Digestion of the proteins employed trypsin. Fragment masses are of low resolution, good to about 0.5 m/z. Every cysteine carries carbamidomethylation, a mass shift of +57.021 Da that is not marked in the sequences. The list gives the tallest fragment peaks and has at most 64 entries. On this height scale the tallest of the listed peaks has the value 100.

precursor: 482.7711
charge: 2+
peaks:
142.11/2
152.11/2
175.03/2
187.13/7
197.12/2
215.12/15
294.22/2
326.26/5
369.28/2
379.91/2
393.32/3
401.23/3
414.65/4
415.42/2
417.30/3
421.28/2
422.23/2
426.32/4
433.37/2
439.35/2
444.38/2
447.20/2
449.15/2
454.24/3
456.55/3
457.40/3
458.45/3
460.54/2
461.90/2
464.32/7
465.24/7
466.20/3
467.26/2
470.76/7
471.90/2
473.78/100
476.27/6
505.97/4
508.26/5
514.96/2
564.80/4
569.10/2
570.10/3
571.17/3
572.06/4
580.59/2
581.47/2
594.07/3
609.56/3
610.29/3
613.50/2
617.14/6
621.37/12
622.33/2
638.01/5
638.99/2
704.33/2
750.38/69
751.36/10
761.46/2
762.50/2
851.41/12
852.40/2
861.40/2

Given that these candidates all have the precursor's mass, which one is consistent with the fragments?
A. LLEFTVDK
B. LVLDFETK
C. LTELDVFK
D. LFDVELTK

Which one? C, LTELDVFK. Matched b and y ions: 5 for A, 4 for B, 10 for C and 3 for D.

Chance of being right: 0.99
Annotation: {"187.13": "a2", "197.12": "b2-18", "215.12": "b2", "294.22": "y2", "393.32": "y3", "457.40": "b4", "473.78": "parent-18^2", "508.26": "y4", "621.37": "y5", "622.33": "y5 iso1", "750.38": "y6", "751.36": "y6 iso1", "851.41": "y7", "852.40": "y7 iso1"}